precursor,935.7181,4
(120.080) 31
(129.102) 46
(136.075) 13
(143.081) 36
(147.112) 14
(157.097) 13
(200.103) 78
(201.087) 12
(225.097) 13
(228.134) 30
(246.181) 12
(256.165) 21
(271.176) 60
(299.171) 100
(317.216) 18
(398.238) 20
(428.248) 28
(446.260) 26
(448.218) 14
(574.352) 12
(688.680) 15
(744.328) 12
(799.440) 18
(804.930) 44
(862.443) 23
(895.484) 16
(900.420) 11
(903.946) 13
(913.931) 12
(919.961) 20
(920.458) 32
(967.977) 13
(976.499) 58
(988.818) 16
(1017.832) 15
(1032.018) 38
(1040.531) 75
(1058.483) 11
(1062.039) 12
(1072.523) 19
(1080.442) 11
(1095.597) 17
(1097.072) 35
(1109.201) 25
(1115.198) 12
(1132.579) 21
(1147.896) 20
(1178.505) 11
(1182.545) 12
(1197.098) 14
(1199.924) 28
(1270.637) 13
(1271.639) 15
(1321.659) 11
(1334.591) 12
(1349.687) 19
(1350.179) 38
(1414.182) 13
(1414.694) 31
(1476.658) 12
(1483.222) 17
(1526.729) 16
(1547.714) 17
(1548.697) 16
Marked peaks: [(147.11, "y1"), (246.18, "y2"), (317.22, "y3"), (446.26, "y4"), (574.35, "y5"), (895.48, "y8"), (1095.60, "y10"), (804.93, "y14++"), (862.44, "y15++"), (919.96, "y16++"), (976.50, "y17++"), (1040.53, "y18++"), (1097.07, "y19++"), (1132.58, "y20++"), (1197.10, "y21++"), (1270.64, "y22++"), (1349.69, "y24++"), (1414.18, "y25++"), (988.82, "y26+++"), (1017.83, "y27+++"), (1147.90, "y30+++"), (1199.92, "y32+++"), (143.08, "b1"), (200.10, "b2"), (299.17, "b3"), (398.24, "b4"), (1476.66, "b13"), (1547.71, "b14"), (129.10, "y1-H2O"), (428.25, "y4-H2O"), (967.98, "y17-NH3++"), (1032.02, "y18-NH3++"), (448.22, "b8-H2O++"), (1182.55, "b11-H2O"), (271.18, "a3"), (157.10, "internal GV"), (201.09, "internal EA"), (225.10, "internal SH"), (228.13, "internal VQ"), (256.17, "internal GVV"), (120.08, "imm F"), (136.08, "imm Y"), (920.46, "y16++ 13C"), (1350.18, "y24++ 13C"), (1414.69, "y25++ 13C")]
Best hit: [Carbamyl]-VGVVQYSHEGTFEAIQLDDERIDSLSSFKEAVK 99%
Molecular formula: C164H255N43O57; Calculated mass: 3738.8377 Da; Mass error: +1.5 ppm; Protein's organism: Homo sapiens; Neutral mass: 3738.843 Da

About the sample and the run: The sample was prepared from Homo sapiens. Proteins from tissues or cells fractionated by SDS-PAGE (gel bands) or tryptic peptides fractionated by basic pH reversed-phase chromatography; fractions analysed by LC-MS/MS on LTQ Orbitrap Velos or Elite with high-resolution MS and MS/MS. Experimental condition: clinical group: histologically normal; time: fetal; material: testis; extract: basic reversed-phase peptide fractionation; method: basic reversed-phase fractionation, LTQ Orbitrap Elite; fraction: 09. Proteins were cut into peptides with trypsin. Note that fragmentation was by HCD.